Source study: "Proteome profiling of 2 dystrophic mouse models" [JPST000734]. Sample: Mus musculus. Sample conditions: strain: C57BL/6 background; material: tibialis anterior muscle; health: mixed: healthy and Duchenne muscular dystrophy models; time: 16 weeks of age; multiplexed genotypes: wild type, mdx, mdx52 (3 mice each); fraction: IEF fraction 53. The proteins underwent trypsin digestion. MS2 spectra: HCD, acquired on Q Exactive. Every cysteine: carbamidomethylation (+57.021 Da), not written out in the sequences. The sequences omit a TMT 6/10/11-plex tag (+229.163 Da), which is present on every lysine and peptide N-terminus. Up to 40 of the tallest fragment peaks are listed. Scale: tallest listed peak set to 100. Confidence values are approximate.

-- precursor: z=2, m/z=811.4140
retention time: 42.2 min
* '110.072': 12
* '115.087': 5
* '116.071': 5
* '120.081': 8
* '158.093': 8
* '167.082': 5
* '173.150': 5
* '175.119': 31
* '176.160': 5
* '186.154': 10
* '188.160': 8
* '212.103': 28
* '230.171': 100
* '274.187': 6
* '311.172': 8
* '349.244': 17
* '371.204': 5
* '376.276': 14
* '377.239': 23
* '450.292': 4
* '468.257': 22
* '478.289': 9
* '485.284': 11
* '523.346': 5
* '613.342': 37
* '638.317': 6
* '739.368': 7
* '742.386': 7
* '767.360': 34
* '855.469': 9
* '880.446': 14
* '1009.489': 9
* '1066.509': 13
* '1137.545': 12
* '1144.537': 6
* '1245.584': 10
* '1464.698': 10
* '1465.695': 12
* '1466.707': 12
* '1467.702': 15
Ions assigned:
m/z 175.12: y1 +R
m/z 274.19: y2 +V
m/z 485.28: y4 +PN
m/z 613.34: y6 +GA
m/z 742.39: y7 +Q[Deamidated]
m/z 855.47: y8 +I
m/z 1144.54: y10 +CE
m/z 1245.58: y11 +T
m/z 377.24: b1 +F
m/z 478.29: b2 +T
m/z 638.32: b3 +C
m/z 767.36: b4 +E
m/z 880.45: b5 +I
m/z 1009.49: b6 +Q[Deamidated]
m/z 1066.51: b7 +G
m/z 1137.55: b8 +A
m/z 158.09: y1-NH3
m/z 371.20: y3-NH3
m/z 468.26: y4-NH3
m/z 349.24: a1
m/z 450.29: a2
m/z 739.37: a4
m/z 212.10: internal PN
m/z 311.17: internal PNV
m/z 120.08: F immonium
m/z 230.17: tag ion
Sequence: FTCEIQ[Deamidated]GAPNVR - high
PTMs: deamidation on Q6 | Precursor mass error: +0.1 ppm | Source protein: Titin (Ttn, A2ASS6) | Residues: 4363-4374 | Observed mass: 1620.813 Da